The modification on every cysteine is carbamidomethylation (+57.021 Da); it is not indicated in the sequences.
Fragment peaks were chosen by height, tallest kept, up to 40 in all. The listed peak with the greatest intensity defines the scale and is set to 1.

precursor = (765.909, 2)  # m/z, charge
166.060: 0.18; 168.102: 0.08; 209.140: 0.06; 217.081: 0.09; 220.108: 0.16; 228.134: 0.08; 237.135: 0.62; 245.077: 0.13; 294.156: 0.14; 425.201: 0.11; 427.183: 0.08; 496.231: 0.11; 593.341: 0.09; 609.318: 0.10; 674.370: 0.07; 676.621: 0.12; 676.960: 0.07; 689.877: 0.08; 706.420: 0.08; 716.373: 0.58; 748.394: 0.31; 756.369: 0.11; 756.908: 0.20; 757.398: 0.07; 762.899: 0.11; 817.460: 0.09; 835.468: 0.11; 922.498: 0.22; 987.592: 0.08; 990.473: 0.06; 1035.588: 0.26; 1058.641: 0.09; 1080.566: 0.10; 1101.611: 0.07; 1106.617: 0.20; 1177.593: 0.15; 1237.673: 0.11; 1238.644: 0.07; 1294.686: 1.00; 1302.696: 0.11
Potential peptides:
1. VHGMALSELGTFLR, 99%
Modified residues: none
Molecular formula: C68H111N19O19S
Calculated mass: 1529.8024 Da
Intensity explained: 65%
Cleavages seen: 9 of 13
Observed mass: 1529.803 Da
Order not fixed by the main ion series: G10-R14
What each peak is:
- a2, 209.140
- internal SE, 217.081
- b2, 237.135
- b3, 294.156
- b4, 425.201
- b5, 496.231
- y5, 593.341
- b6, 609.318
- y6, 706.420
- y13²⁺, 716.373
- precursor-H2O²⁺, 756.908
- precursor-NH3²⁺, 757.398
- y7-H2O, 817.460
- y7, 835.468
- y8, 922.498
- y9, 1035.588
- y10, 1106.617
- y11, 1237.673
- y12, 1294.686

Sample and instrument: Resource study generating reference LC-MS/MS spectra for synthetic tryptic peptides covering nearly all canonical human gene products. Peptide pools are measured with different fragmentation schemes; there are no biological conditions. Sample conditions: run type: standard. Dissociation method: HCD. The peptides are synthetic standards.